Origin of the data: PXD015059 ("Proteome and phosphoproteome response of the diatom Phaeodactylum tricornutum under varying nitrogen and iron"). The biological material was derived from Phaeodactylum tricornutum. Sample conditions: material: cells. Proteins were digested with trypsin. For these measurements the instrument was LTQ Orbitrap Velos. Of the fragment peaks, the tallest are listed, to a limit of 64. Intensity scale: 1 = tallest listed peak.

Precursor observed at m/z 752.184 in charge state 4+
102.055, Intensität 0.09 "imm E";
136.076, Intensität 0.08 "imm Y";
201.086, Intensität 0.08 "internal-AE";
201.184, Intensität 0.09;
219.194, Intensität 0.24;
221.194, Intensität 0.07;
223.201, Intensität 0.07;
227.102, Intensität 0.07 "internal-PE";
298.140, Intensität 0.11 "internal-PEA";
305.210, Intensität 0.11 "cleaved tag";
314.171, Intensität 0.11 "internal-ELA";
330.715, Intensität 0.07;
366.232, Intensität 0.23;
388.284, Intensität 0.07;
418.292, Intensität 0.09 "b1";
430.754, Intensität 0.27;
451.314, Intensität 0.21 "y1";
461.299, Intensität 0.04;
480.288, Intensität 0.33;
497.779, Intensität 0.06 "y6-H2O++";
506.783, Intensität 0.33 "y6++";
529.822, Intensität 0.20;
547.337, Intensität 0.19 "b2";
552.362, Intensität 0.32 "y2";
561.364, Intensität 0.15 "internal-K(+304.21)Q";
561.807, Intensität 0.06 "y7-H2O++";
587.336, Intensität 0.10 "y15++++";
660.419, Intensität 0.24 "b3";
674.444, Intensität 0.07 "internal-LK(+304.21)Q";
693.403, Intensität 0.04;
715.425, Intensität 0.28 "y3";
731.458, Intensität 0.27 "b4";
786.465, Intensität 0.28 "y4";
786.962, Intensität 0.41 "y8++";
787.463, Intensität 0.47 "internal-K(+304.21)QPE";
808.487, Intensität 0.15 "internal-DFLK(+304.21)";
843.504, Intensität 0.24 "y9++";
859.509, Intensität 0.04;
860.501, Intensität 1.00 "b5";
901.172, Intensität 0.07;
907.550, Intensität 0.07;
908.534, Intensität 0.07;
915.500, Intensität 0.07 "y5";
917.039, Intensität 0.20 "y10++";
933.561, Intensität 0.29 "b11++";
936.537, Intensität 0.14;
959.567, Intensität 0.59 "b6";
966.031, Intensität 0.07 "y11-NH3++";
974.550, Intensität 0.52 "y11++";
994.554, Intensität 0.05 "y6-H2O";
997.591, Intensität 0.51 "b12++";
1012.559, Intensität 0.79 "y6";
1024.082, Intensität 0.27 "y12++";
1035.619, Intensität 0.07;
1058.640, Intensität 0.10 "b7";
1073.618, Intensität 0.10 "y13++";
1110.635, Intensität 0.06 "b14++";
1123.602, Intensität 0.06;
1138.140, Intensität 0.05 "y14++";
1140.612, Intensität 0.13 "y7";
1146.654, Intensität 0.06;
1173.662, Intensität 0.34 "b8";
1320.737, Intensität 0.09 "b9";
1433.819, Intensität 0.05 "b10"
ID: (+304.21)-LELAEVVDFLK(+304.21)QPEAYTK(+304.21), 99%
Modified residues: an iTRAQ 8-plex tag on the N-terminus, an iTRAQ 8-plex tag on K11 and an iTRAQ 8-plex tag on K18
Calculated mass: 3004.7253 Da
Share of listed intensity explained: 81%
Bond coverage: 17 of 17
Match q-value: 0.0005
Source protein: AAA+ ATPase domain-containing protein (PHATRDRAFT_17504, B7FPI1)
Residues: 205-222
Protein's organism: Phaeodactylum tricornutum
Measured neutral mass: 3004.707 Da
Stretches of unproven order: none